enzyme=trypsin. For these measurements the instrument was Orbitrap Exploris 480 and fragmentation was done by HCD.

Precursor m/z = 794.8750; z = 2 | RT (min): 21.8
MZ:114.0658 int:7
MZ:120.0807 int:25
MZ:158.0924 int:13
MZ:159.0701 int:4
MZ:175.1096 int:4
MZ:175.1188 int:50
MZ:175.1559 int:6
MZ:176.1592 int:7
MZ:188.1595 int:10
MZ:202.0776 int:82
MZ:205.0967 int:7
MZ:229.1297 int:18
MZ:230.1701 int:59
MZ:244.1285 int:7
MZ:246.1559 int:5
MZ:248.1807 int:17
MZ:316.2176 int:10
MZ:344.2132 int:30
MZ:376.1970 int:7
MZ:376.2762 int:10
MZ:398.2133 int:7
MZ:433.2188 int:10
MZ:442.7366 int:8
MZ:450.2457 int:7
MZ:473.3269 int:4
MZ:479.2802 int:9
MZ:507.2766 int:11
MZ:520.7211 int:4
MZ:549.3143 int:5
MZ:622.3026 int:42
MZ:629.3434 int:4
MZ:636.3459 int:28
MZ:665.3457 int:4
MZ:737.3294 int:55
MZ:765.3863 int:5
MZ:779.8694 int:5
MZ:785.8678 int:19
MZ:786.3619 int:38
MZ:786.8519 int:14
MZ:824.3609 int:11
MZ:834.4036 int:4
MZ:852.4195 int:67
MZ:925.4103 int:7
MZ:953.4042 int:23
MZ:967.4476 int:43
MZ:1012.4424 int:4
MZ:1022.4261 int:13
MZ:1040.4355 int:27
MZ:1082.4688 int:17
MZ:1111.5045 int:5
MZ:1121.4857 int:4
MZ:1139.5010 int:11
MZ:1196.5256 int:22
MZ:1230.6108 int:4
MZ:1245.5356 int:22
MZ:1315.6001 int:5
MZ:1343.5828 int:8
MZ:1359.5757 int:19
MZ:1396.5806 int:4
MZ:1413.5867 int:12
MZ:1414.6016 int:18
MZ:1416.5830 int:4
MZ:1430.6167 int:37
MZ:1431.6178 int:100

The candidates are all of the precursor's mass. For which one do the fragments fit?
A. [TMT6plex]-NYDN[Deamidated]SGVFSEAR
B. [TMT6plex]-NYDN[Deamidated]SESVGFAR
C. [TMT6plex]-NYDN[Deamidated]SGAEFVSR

(B)

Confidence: 99%
Interpreted peaks: 120.0807 is immonium F; 158.0924 is y1-NH3; 175.1188 is y1; 205.0967 is int. GF; 229.1297 is y2-NH3; 230.1701 is tag ion; 244.1285 is int. SVG; 246.1559 is y2; 316.2176 is a1; 344.2132 is b1; 376.1970 is y3-NH3; 433.2188 is y4-NH3; 450.2457 is y4; 479.2802 is a2; 507.2766 is b2; 549.3143 is y5; 622.3026 is b3; 636.3459 is y6; 737.3294 is b4; 765.3863 is y7; 785.8678 is parent-H2O++; 786.3619 is parent-NH3++; 824.3609 is b5; 834.4036 is y8-H2O; 852.4195 is y8; 925.4103 is a6; 953.4042 is b6; 967.4476 is y9; 1012.4424 is a7; 1022.4261 is b7-H2O; 1040.4355 is b7; 1082.4688 is y10; 1111.5045 is a8; 1121.4857 is b8-H2O; 1139.5010 is b8; 1196.5256 is b9; 1245.5356 is y11; 1315.6001 is a10; 1343.5828 is b10